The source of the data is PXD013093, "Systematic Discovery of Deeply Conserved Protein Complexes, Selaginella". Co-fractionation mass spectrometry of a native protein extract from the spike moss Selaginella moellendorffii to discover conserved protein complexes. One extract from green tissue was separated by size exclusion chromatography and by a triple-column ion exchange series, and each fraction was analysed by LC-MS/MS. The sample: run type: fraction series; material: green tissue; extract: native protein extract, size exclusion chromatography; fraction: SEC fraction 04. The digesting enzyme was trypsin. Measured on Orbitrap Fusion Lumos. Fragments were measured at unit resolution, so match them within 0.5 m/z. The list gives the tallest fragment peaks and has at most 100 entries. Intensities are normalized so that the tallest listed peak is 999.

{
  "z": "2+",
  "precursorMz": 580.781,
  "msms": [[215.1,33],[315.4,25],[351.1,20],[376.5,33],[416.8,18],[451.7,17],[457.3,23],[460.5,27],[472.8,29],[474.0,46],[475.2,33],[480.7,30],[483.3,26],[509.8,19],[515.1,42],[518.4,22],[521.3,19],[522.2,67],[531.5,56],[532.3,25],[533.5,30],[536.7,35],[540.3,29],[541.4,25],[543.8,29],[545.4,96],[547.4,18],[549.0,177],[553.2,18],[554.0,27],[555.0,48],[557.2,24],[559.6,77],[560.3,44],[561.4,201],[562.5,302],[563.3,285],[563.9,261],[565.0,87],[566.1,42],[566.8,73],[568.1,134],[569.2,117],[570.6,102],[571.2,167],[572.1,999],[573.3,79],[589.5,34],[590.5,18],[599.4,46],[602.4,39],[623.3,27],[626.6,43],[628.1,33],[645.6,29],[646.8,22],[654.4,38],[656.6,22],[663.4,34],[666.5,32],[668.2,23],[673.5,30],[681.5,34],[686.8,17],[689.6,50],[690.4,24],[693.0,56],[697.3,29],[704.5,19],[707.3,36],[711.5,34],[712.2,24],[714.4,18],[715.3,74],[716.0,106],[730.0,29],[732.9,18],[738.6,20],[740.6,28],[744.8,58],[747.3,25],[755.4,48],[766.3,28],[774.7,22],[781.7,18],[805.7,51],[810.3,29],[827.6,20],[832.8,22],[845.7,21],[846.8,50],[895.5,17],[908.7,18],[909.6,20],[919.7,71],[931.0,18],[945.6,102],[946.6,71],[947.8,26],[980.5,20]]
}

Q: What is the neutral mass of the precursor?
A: First m/z − 1.00728, then × 2: 1159.547 Da.

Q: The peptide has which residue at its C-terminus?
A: K (lysine).

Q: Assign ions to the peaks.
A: 589.5 = y5; 919.7 = y8 +NTD; 572.1 = precursor-H2O++

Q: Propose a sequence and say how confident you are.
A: QLNTDNEQAK
Certainty: 90%
Could also be: n/a

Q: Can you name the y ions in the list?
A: y5 and y8.

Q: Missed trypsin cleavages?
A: No missed sites.

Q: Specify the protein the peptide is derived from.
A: NAB domain-containing protein (SELMODRAFT_126235, D8SW70), residues 38 to 47 (not unique: other genes encoding it, 1).

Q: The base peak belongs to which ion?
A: You are looking at precursor-H2O++ at m/z 572.1, which corresponds to the whole peptide after loss of water.